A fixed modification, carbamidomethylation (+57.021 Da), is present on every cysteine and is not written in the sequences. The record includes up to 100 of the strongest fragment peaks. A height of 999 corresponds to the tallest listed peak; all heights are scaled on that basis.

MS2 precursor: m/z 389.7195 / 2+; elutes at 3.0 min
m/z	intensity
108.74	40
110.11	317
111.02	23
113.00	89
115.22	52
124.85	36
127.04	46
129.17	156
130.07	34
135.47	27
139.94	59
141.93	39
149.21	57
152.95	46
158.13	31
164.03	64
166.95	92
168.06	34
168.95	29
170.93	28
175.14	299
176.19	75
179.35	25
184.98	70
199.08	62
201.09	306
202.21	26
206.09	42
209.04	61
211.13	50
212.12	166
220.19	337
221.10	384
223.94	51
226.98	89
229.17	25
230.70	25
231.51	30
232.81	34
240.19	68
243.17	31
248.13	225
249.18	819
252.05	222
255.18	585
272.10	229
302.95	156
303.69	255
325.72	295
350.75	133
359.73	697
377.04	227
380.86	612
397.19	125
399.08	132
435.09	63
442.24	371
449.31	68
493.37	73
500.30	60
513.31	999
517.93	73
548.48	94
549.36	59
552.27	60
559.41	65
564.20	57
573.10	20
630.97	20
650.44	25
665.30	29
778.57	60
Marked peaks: imm. H at 110.11, y1-NH3 at 158.13, y1 at 175.14, b2-H2O at 248.13, b2-NH3 at 249.18, y2 at 272.10, b6 2+ at 302.95, y6 2+ at 325.72, b4-NH3 at 377.04, p-H2O 2+ at 380.86, y4 at 442.24, y5 at 513.31, y6 at 650.44
Potential peptides:
1. QHAGLPR (fairly high)
Modified residues: none | Chemical formula: C33H55N13O9 | Calculated mass: 777.4246 Da | Mass error: -0.2 ppm | Backbone bonds with an ion: 5 of 6 | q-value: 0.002 | Measured neutral mass: 777.424 Da

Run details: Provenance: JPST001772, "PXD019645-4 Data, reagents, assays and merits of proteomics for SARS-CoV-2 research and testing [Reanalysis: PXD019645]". Spectral libraries for DIA and PRM assays of viral proteins were also generated. The digest was prepared with trypsin. MS instrument: Orbitrap Fusion Lumos. Expect fragment mass errors of up to 0.5 m/z.